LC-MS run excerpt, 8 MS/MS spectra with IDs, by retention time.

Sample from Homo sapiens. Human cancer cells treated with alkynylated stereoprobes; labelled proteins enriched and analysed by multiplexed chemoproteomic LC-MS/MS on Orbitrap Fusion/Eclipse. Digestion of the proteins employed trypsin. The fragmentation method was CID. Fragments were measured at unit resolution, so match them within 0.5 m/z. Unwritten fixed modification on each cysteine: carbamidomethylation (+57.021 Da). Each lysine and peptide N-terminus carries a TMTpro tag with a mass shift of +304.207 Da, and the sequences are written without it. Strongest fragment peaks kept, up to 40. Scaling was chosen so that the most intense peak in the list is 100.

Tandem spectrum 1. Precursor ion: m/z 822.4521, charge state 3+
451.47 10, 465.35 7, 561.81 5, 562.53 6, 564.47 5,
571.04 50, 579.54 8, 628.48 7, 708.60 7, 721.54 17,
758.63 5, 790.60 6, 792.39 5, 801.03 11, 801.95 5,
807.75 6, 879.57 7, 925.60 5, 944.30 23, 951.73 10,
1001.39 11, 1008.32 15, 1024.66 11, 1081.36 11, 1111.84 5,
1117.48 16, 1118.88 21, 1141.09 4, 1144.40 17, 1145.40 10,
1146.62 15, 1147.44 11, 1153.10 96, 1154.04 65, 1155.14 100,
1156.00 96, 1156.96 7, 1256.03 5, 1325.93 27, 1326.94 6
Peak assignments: y1 +K 451.47, y2 +Q 579.54, y3 +E 708.60, y4++ +K 571.04, y5 +D 1256.03, y5++ 628.48, y7++ +SV 721.54, y11++ 951.73, y12++ +V 1001.39, b1 +C 465.35, b2 +V 564.47, b5 +SCN 925.60, b6 +V 1024.66, b7 +S 1111.84, b10++ +VDK 879.57, b11++ +E 944.30, b12++ +Q 1008.32, y2-NH3 562.53
Leading candidate: CVSCNVSVDKEQK (99%)
Formula: C85[13C]21H180N22[15N]6O33S2; Calculated mass: 2464.3236 Da; Precursor error: +4.4 ppm; Bonds covered: 10 of 12

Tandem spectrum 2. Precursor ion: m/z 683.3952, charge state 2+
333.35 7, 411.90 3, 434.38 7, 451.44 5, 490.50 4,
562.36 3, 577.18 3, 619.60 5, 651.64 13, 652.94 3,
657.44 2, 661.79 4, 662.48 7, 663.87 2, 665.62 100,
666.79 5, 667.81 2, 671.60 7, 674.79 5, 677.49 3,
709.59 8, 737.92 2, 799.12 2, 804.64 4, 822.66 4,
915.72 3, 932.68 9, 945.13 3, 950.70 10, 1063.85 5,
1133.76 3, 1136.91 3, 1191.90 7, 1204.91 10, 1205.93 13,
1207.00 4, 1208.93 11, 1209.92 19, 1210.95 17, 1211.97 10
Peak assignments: y7 932.68, b1 +E 434.38, b2 +Q 562.36, b3 +F 709.59, b4 +L 822.66, b5 +Q 950.70, b6 +L 1063.85, b7 +Q 1191.90, y7-NH3 915.72
Leading candidate: EQFLQLQR (90%)
Formula: C55[13C]7H101N15[15N]2O17; Calculated mass: 1364.7737 Da; Precursor error: +1.6 ppm; Bonds covered: 7 of 7

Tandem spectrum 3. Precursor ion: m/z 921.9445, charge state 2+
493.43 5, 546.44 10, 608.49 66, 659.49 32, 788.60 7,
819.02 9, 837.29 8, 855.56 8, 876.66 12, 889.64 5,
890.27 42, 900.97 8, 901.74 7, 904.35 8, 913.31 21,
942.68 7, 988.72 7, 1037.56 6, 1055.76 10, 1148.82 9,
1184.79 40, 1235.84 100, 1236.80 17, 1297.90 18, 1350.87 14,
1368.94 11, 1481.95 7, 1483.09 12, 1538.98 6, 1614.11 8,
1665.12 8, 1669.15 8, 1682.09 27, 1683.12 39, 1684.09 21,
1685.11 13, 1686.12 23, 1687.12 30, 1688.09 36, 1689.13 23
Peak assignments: y4 546.44, y5 +I 659.49, y6 +E 788.60, y8 +SL 988.72, y9 +C 1148.82, y10 +S 1235.84, y11 +D 1350.87, y12 +M 1481.95, b2 +GM 493.43, b3 +D 608.49, b5 +SC 855.56, b6 +S 942.68, b7 +L 1055.76, b8 +E 1184.79, b9 +I 1297.90, b10 +A 1368.94, b11 +N 1483.09, b12 +W 1669.15, b7-H2O 1037.56, precursor-H2O++ 913.31, y10 iso1 1236.80
Leading candidate: GMDSCSLEIANWR (99%)
Formula: C71[13C]7H124N20[15N]2O25S2; Calculated mass: 1841.8725 Da; Precursor error: +1.1 ppm; Bonds covered: 12 of 12

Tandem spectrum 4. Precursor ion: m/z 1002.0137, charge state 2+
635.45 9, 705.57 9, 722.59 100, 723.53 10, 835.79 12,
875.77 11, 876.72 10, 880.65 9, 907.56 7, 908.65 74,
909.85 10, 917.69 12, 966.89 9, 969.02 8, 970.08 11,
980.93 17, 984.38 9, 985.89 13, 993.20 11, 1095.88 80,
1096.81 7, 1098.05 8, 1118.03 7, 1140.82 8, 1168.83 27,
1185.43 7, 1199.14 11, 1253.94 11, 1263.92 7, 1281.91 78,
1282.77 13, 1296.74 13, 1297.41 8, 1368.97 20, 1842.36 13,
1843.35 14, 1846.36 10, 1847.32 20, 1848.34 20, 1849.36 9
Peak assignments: y7 835.79, y9 +PY 1095.88, y11 +GE 1281.91, y12 +S 1368.97, b4 635.45, b7 +SGE 908.65, b9 +PY 1168.83, a7 880.65, a9 1140.82, y6-NH3 or b5-NH3 705.57, b5 or y6 722.59, precursor-H2O++ 993.20, y9 iso1 1096.81, y11 iso1 1282.77
Leading candidate: GGSESGEPYIPGVFFR (90%)
Formula: C86[13C]7H136N20[15N]2O27; Calculated mass: 2002.0121 Da; Precursor error: +0.4 ppm; Bonds covered: 4 of 15

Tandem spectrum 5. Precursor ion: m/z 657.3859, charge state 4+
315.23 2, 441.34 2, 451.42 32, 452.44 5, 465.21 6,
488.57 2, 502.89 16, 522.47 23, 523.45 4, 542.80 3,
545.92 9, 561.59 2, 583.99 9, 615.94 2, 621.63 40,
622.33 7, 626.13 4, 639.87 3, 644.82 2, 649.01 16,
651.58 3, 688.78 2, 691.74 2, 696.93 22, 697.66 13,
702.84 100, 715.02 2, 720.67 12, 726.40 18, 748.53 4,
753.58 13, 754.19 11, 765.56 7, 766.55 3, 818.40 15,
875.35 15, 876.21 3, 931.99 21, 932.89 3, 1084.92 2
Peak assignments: y1 +K 451.42, y2 +A 522.47, y3 +E 651.58, y4 +N 765.56, b6++ 626.13, b8++ +AA 696.93, b10++ +IE 818.40, b11++ +N 875.35, b12++ +L 931.99, y4-NH3 748.53, y11++ or b9++ 753.58, y1 iso1 452.44, y2 iso1 523.45, y4 iso1 766.55
Leading candidate: KAEALEAAIENLNEAK (99%)
Formula: C97[13C]21H199N23[15N]6O36; Calculated mass: 2625.5159 Da; Precursor error: -0.5 ppm; Bonds covered: 8 of 15

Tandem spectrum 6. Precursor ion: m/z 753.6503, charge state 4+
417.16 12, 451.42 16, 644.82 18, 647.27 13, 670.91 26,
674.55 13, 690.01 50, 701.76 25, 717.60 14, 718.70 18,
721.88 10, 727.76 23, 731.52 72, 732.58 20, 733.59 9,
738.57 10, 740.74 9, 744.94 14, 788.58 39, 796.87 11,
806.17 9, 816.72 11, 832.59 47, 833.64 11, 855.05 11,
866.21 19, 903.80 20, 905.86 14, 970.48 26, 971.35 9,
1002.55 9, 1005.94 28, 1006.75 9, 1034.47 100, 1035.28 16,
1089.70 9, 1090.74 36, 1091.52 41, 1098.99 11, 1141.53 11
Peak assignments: y5 674.55, y6 +G 731.52, y7 +T 832.59, y9 +GI 1002.55, y15++ 806.17, y20++ 1098.99, b3 +ILW 717.60, b4 +V 816.72, b13++ 905.86, b14++ +E 970.48, b15++ +A 1005.94, b16++ +G 1034.47, b17++ +I 1090.74, b18++ +T 1141.53, y20-H2O++ 1089.70, y6 iso1 732.58, y7 iso1 833.64
Leading candidate: ILWVDENNLTAHVEAGITGQELER (90%)
Formula: C126[13C]7H212N34[15N]2O43; Calculated mass: 3010.5685 Da; Precursor error: +1.2 ppm; Bonds covered: 10 of 23

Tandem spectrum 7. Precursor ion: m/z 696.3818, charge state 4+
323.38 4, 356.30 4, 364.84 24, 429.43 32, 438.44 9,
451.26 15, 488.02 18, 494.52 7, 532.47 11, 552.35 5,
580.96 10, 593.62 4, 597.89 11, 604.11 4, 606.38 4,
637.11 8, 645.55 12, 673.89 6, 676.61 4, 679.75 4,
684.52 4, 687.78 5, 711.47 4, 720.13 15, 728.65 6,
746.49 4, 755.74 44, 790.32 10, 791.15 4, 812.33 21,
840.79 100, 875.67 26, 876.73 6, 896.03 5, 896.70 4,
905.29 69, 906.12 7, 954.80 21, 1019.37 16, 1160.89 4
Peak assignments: y12++ 720.13, y13++ +A 755.74, y14++ +L 812.33, y15++ +G 840.79, y16++ +E 905.29, y17++ +V 954.80, y17+++ 637.11, y18++ +E 1019.37, b2 +LN 532.47, b3 +L 645.55, b5 +TE 875.67, b5++ 438.44, b6++ +V 488.02, b8 +EG 1160.89, b8++ 580.96, y16-H2O++ 896.03, y16-H2O+++ 597.89, b4-H2O 728.65, b5 iso1 876.73
Leading candidate: LNLTEVEGLADLIHAETEAQRR (90%)
Formula: C113[13C]7H201N33[15N]2O40; Calculated mass: 2781.4946 Da; Precursor error: +1.3 ppm; Bonds covered: 9 of 21

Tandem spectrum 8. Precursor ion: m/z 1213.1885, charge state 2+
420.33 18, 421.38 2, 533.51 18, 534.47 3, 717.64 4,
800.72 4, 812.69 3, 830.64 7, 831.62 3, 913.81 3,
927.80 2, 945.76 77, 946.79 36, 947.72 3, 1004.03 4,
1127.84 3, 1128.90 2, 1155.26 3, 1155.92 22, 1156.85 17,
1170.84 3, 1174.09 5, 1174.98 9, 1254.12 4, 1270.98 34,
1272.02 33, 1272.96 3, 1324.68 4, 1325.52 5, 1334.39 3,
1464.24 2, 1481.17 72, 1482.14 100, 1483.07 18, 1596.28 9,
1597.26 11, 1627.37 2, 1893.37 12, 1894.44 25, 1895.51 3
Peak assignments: y7 800.72, y8 +I 913.81, y10 +PY 1174.09, y11 +P 1270.98, y13 +PL 1481.17, y14 +D 1596.28, y17 +PSL 1893.37, y18++ +L 1004.03, b1 +D 420.33, b2 +L 533.51, b4 +PS 717.64, b5 +L 830.64, b6 +D 945.76, b8 +PL 1155.92, y11-NH3 1254.12, y13-NH3 1464.24, b5-H2O 812.69, b6-H2O 927.80, a8 1127.84, b1 iso1 421.38, b2 iso1 534.47, b5 iso1 831.62, b6 iso1 946.79, b8 iso1 1156.85, y11 iso1 1272.02, y14 iso1 1597.26
Leading candidate: DLPSLDPLPPYILAEAQLR (99%)
Formula: C106[13C]7H182N24[15N]2O32; Calculated mass: 2424.3589 Da; Precursor error: +1.5 ppm; Bonds covered: 9 of 18